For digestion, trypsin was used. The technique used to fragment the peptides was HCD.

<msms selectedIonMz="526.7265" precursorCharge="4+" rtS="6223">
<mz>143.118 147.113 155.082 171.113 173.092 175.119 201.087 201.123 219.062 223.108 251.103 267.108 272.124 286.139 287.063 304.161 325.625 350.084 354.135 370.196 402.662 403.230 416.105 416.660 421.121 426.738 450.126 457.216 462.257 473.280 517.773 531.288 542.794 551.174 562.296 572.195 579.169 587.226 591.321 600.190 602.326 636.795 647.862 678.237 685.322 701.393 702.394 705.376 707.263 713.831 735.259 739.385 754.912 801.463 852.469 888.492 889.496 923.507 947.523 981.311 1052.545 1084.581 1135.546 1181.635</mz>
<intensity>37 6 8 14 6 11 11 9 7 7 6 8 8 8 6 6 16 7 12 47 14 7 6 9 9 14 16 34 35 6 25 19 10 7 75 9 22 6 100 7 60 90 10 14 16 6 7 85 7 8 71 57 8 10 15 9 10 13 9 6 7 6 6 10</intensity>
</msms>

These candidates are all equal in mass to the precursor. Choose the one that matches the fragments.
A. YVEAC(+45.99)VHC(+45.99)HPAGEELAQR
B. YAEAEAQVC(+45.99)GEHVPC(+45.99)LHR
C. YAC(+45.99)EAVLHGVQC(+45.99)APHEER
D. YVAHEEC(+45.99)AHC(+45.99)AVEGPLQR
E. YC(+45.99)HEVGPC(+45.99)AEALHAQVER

Choose E, YC(+45.99)HEVGPC(+45.99)AEALHAQVER.

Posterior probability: 0.99
Peak labels: internal-GP 155.082 | internal-AE-28 173.092 | y1 175.119 | internal-AE 201.087 | internal-HE 267.108 | internal-AEA 272.124 | internal-EVG 286.139 | internal-C(+45.99)H 287.063 | y2 304.161 | internal-C(+45.99)AE 350.084 | y6^2+ 370.196 | y3 403.230 | internal-C(+45.99)HE 416.105 | b7^2+ 416.660 | internal-C(+45.99)AEA 421.121 | y7^2+ 426.738 | b3 450.126 | y12^3+ 457.216 | y8^2+ 462.257 | y9-18^2+ 517.773 | y4 531.288 | a4 551.174 | y10^2+ 562.296 | b4 579.169 | y5 602.326 | y11^2+ 636.795 | b5 678.237 | y12^2+ 685.322 | a6 707.263 | y13^2+ 713.831 | b6 735.259 | y6 739.385 | y7 852.469 | y8 923.507 | b8 981.311 | y9 1052.545